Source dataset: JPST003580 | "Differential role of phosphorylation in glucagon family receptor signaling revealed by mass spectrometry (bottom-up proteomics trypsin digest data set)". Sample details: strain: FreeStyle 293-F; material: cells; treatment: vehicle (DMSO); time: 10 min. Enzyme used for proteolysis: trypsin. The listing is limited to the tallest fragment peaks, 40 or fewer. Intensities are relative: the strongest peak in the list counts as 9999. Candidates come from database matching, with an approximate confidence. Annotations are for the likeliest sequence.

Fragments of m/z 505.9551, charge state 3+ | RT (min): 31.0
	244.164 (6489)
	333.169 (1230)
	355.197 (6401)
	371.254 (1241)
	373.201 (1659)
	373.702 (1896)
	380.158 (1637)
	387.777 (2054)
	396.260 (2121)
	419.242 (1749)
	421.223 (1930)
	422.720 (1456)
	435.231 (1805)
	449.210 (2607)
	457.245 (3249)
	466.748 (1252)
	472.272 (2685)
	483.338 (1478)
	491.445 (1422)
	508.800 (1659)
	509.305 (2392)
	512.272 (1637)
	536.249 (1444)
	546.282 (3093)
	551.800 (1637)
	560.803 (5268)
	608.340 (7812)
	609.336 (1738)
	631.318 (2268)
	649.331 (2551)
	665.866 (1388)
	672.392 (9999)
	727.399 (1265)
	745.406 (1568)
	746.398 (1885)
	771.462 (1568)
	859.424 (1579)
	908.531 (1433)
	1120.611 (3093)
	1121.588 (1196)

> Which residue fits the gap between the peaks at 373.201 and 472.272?
The difference is 99.071, which corresponds to valine (V), residue mass 99.068.

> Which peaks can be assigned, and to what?
- y2, 244.164
- y3-18, 355.197
- y3, 373.201
- b3, 396.260
- b8-18^2+, 457.245
- y4, 472.272
- y9^2+, 512.272
- PDHVS internal, 536.249
- y10-18^2+, 551.800
- y10^2+, 560.803
- b5, 608.340
- PDHVSI internal, 649.331
- y12^2+, 665.866
- y6, 672.392
- b6-18, 727.399
- b6, 745.406
- y7, 771.462
- y8, 908.531
- y10, 1120.611

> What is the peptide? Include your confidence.
[Carbamidomethyl]-KPLPDHVSIVEPK [very likely]

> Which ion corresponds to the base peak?
The ion observed at m/z 672.392 is y6. It represents the last 6 residues (SIVEPK), charge 1+.